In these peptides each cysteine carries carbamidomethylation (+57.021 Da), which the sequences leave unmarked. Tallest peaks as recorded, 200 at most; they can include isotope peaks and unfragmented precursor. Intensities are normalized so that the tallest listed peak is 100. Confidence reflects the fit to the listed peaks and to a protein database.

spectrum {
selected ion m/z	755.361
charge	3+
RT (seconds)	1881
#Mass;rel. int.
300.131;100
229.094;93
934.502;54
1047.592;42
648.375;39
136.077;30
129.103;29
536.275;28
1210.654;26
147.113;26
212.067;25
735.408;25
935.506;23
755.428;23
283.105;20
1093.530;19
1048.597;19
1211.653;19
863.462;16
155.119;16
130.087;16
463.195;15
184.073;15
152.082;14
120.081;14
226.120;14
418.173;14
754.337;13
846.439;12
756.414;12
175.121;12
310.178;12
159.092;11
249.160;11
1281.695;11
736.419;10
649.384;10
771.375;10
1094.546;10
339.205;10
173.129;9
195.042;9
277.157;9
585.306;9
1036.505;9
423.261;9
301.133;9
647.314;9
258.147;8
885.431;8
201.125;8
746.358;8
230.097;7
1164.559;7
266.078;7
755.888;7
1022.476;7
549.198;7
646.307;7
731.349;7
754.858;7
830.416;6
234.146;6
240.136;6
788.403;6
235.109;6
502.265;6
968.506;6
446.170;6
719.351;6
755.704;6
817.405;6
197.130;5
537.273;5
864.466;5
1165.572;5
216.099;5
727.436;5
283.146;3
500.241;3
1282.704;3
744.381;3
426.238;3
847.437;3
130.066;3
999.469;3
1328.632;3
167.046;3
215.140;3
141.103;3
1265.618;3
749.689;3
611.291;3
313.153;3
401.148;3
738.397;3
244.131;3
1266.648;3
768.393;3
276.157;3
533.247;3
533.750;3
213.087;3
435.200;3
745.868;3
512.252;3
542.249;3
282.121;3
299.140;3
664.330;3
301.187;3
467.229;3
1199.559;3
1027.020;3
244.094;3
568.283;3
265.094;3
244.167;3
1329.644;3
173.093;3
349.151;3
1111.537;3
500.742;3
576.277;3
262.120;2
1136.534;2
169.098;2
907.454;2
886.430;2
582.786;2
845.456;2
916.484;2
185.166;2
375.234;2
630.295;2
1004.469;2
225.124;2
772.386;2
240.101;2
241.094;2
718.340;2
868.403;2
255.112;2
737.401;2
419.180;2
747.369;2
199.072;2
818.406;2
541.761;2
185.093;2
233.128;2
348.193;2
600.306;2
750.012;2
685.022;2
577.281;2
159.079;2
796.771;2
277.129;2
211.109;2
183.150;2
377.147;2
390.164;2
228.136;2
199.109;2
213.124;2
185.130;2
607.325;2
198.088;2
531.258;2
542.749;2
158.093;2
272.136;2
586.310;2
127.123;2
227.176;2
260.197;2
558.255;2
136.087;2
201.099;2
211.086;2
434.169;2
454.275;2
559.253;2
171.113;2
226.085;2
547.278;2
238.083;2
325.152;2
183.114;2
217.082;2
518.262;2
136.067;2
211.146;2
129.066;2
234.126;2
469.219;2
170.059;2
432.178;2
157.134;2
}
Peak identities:
147.113  y1 +K
276.157  y2 +E
536.275  y4 +PY
664.330  y5 +Q
907.454  y7 +DK
1022.476  y8 +D
1093.530  y9 +A
1164.559  y10 +A
582.786  y10²⁺
1265.618  y11 +T
155.119  b1 +(+26)-K
454.275  b4 +LGE
585.306  b5 +M
771.375  b6 +W
885.431  b7 +N
999.469  b8 +N
500.241  b8²⁺
129.103  y1-H2O
130.087  y1-NH3
258.147  y2-H2O
130.066  y2-NH3²⁺
211.109  y3-H2O²⁺
518.262  y4-H2O
646.307  y5-H2O
647.314  y5-NH3
1004.469  y8-H2O
568.283  b5-NH3
868.403  b7-NH3
541.761  b9-H2O²⁺
542.249  b9-NH3²⁺
127.123  a1
749.689  parent-NH3³⁺
226.120  internal-TAA-H2O
244.131  internal-TAA
390.164  internal-PYE
136.077  immonium Y
159.092  immonium W
500.742  b8²⁺+i
537.273  y4+i
542.749  b9-NH3²⁺+i
586.310  b5+i
772.386  b6+i
886.430  b7+i
1165.572  y10+i
Sequence: (+26)-KLGEMWNNTAADDKQPYEK - favoured, 80%
Precursor neutral mass: 2263.061 Da

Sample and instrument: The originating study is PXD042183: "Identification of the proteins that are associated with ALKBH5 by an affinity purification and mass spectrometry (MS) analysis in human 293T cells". Species: Homo sapiens. Nuclear extracts of HA-ALKBH5 293T cells immunoprecipitated with anti-HA antibody and protein A/G beads, run briefly into SDS gel, single gel slice excised, digested, analysed on Q Exactive. Digestion enzyme: trypsin. Tandem mass spectra were obtained on Q Exactive by means of HCD fragmentation.